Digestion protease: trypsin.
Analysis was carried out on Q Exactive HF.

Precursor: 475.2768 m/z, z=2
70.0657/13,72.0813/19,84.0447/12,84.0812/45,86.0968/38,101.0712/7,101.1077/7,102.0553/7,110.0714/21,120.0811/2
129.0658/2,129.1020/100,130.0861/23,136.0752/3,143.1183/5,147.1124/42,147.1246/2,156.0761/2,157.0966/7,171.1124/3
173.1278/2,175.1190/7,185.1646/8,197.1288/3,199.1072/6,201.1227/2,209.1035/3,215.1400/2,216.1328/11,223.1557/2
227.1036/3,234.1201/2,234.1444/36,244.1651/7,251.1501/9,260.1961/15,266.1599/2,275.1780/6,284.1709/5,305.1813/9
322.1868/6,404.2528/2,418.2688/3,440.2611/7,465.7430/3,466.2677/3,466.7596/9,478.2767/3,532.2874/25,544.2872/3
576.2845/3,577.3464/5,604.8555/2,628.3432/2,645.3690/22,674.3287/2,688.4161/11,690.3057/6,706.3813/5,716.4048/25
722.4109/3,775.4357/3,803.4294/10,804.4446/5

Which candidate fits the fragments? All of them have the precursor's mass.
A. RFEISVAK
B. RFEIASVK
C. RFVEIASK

The answer is C.

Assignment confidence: 0.98
Fragment ions: 147.1124 y1, 234.1444 y2, 305.1813 y3, 418.2688 y4, 532.2874 b4, 645.3690 b5, 716.4048 b6, 803.4294 b7, 129.1020 y1-H2O, 130.0861 y1-NH3, 216.1328 y2-H2O, 201.1227 y4-NH3 2+, 775.4357 y7-H2O, 628.3432 b5-NH3, 688.4161 a6, 466.2677 precursor-H2O 2+, 466.7596 precursor-NH3 2+, 72.0813 imm(V), 84.0447 imm(E-H2O), 84.0812 imm(K-NH3), 86.0968 imm(L/I), 101.1077 imm(K), 102.0553 imm(E), 120.0811 imm(F)